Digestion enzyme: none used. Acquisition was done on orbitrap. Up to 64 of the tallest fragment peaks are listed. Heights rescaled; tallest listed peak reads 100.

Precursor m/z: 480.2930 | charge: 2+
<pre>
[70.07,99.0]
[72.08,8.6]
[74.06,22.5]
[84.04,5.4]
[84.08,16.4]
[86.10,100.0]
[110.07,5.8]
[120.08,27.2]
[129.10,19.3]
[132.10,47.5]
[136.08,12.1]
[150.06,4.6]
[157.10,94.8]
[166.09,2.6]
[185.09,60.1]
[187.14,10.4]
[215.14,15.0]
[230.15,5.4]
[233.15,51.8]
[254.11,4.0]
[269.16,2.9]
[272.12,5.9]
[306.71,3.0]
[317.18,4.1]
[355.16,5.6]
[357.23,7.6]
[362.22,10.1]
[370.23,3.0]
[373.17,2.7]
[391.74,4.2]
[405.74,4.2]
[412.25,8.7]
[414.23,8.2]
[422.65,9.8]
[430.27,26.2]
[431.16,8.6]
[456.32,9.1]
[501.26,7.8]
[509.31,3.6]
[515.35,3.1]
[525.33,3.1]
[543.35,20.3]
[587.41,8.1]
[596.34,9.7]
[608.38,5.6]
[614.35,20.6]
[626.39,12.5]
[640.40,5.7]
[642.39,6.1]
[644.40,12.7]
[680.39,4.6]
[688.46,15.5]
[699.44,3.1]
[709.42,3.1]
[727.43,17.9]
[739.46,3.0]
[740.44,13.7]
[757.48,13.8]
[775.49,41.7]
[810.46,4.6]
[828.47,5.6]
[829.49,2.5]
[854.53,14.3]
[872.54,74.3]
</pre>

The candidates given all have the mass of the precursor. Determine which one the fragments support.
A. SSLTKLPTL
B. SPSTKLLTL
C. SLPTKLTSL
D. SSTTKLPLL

(B)
How many b and y ions match? 5 for A, 12 for B, 4 for C and 3 for D.

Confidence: 99%
Peaks accounted for:
mz,ion
86.10,immonium L/I
70.07,immonium P
157.10,a2
872.54,y8
185.09,b2
233.15,y2
132.10,y1
775.49,y7
430.27,internal STKL
74.06,immonium T
614.35,b6
727.43,b7
84.08,immonium K-NH3
688.46,y6
215.14,y2-H2O
854.53,y8-H2O
757.48,y7-H2O
596.34,b6-H2O
456.32,internal TKLL
414.23,internal PSTK
587.41,y5
501.26,b5
272.12,b3
640.40,internal PSTKLL
355.16,b4-H2O
230.15,internal TK
405.74,b8-H2O^2
317.18,internal STK
254.11,b3-H2O
699.44,a7
709.42,b7-H2O
373.17,b4